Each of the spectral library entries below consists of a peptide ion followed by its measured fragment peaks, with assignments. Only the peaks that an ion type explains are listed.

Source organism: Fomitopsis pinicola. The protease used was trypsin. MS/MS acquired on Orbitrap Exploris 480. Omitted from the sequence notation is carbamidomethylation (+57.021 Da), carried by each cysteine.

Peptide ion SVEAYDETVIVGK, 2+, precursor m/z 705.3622
129.102[16%] [y1-H2O] | 136.076[71%] [imm. Y] | 159.113[100%] [a2] | 187.109[45%] [b2] | 204.134[21%] [y2]
303.203[15%] [y3] | 316.149[16%] [b3] | 416.287[22%] [y4] | 745.438[9%] [y7] | 860.468[11%] [y8]
1023.516[12%] [y9] | 1094.579[12%] [y10] | 1223.605[14%] [y11]
Posterior probability: 0.99